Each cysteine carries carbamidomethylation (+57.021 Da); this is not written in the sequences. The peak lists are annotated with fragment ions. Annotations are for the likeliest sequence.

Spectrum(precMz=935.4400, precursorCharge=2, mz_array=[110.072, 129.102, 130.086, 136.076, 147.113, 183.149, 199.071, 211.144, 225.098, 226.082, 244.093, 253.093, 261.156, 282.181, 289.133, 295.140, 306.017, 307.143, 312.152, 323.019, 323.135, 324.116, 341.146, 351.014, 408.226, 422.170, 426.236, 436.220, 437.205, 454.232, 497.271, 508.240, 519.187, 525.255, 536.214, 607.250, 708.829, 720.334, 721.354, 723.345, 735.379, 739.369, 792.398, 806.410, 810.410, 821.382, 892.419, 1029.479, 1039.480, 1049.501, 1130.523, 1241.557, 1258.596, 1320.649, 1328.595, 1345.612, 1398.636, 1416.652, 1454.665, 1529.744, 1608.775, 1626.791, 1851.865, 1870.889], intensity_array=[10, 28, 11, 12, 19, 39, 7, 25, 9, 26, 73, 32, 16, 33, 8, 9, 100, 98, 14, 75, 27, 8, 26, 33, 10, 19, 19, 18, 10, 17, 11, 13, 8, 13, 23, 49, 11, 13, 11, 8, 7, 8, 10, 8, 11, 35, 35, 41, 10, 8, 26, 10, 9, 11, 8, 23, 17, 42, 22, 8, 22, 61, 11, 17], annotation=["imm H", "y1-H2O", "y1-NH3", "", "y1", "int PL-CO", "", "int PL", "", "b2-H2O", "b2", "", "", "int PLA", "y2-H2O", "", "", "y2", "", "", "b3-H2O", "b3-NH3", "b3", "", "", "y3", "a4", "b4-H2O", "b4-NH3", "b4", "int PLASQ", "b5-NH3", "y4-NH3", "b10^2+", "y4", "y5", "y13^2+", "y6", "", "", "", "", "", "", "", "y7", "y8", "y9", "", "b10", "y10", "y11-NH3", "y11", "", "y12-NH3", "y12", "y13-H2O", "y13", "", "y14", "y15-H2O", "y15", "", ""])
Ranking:
1. ENPLASQTHATIANDCK, confident
Modifications: only the fixed ones | Calculated mass: 1868.8687 Da | Explained intensity: 69% | Bond coverage: 15 of 16 | Measured neutral mass: 1868.865 Da | Order not shown by the fragments: E1-N2

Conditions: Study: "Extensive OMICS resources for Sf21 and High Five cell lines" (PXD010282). The study's record names Spodoptera frugiperda and Trichoplusia ni. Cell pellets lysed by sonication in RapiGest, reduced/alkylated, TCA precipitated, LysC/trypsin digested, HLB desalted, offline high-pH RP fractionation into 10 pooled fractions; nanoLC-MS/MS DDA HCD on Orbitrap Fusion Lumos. Sample conditions: strain: Sf21; material: cells; extract: tryptic peptides, high pH reversed-phase prefractionated; method: MaxQuant Andromeda peak list, HCD FTMS. Peptides were generated by digestion with trypsin. Note that fragments of known charge are reported as if singly charged.